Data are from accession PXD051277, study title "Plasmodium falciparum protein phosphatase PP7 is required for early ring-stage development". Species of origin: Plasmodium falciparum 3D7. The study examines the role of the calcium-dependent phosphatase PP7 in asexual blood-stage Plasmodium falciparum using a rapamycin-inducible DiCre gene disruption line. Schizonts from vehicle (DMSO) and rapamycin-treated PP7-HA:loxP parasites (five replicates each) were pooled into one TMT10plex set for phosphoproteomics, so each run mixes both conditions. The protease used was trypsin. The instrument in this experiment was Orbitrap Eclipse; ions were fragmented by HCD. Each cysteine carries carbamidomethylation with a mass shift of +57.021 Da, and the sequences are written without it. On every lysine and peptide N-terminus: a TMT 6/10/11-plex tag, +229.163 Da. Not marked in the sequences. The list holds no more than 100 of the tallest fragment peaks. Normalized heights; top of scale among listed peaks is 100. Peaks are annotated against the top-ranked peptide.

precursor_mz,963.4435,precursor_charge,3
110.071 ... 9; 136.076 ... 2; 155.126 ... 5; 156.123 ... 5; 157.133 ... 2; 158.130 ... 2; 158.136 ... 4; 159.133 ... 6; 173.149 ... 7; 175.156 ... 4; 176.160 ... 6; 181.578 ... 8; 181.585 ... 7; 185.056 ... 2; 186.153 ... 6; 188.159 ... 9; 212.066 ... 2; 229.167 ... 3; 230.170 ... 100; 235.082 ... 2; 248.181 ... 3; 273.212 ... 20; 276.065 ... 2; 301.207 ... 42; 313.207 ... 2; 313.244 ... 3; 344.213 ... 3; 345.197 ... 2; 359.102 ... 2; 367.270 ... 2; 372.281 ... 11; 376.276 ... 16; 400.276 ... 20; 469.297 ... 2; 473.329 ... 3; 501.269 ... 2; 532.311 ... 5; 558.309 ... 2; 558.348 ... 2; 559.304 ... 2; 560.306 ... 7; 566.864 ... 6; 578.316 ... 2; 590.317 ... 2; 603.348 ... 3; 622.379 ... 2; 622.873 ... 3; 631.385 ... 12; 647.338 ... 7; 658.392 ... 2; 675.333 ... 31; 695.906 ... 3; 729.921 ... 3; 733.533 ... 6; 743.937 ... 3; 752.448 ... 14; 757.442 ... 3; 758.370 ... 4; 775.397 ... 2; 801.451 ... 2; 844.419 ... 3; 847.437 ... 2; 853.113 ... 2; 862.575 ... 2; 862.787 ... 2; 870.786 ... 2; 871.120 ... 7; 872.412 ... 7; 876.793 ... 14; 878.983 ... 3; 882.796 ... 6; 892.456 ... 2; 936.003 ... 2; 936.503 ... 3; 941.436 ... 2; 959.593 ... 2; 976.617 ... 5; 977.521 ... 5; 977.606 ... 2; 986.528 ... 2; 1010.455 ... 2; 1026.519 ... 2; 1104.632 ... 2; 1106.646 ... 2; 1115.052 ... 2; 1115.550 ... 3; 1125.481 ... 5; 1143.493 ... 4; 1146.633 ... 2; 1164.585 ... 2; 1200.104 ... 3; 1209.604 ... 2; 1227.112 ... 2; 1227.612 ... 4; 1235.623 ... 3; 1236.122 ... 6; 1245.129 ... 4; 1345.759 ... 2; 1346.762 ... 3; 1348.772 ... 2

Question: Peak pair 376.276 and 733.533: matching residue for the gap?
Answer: A difference of 357.257 is observed; it matches lysine (K) with a TMT 6/10/11-plex tag, residue mass 357.258.

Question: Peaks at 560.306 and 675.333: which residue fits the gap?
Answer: Subtraction gives 115.027, which matches the residue mass of aspartate (D) (115.027).

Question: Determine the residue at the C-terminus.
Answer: Lysine, written K.

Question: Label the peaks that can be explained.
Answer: 230.170 = whole tag | 301.207 = b1 | 675.333 = b4 | 400.276 = b2 | 273.212 = a1 | 376.276 = y1 | 752.448 = y8++ | 631.385 = y6++ | 372.281 = a2 | 560.306 = b3 | 647.338 = a4 | 872.412 = b6-CH4SO | 566.864 = y5++ | 733.533 = y2 | 532.311 = a3 | 976.617 = y4 | 758.370 = b5-CH4SO | 622.873 = y6-NH3++ | 695.906 = y7++ | 743.937 = y8-NH3++ | 367.270 = y2++ | 622.379 = y6-H2O++ | 558.348 = y5-NH3++ | 862.575 = y3 | 801.451 = y9-NH3++ | 959.593 = y4-NH3

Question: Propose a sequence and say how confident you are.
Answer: AVCDM[Oxidation]NS[Phospho]S[Phospho]DIEERNEKK - 99%

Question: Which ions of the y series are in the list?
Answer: y1, y2, y3, y4, y5, y6, y7 and y8.

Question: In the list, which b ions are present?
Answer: b1, b2, b3 and b4.

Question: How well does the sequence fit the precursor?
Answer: The error is -0.6 ppm relative to the theoretical m/z of 963.4440.

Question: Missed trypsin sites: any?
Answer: 2, located after R13 and K16.